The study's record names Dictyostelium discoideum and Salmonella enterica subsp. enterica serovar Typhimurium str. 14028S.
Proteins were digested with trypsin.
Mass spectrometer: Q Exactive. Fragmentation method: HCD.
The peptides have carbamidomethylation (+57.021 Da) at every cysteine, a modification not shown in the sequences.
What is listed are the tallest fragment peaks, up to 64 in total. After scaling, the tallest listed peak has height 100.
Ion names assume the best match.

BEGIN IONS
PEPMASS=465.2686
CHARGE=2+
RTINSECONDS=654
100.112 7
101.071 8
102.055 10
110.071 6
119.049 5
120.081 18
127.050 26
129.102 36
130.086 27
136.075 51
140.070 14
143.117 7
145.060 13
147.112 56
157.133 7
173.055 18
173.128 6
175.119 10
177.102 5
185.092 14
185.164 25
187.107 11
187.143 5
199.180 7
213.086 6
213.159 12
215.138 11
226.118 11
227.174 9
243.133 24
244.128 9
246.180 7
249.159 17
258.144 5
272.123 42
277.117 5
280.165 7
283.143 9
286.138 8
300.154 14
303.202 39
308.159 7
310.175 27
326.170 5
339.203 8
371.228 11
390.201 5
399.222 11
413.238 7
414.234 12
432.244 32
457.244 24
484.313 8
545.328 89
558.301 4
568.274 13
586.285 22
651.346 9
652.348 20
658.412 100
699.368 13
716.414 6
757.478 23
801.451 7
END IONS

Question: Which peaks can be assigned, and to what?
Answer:
147.112,y1 +K
246.180,y2 +V
303.202,y3 +G
432.244,y4 +E
545.328,y5 +L
658.412,y6 +L
757.478,y7 +V
173.055,b2 +GD
272.123,b3 +V
129.102,y1-H2O
130.086,y1-NH3
414.234,y4-H2O
145.060,a2
244.128,a3
185.164,VL-CO internal
199.180,LL-CO internal
213.159,VL internal
215.138,LE-CO internal
227.174,LL internal
243.133,LE internal
286.138,EGV internal
300.154,LEG internal
399.222,LEGV internal
413.238,LLEG internal
102.055,immonium E

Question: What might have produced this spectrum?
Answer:
1. GDVLLEGVK (99%)

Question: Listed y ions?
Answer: y1, y2, y3, y4, y5, y6 and y7.

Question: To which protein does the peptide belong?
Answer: ATP synthase mitochondrial F1 complex assembly factor 2 (atp12, Q54CV4, Dictyostelium discoideum), residues 76 to 84.

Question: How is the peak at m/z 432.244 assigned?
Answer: The signal at m/z 432.244 corresponds to y4, namely the last 4 residues (EGVK), charge 1+.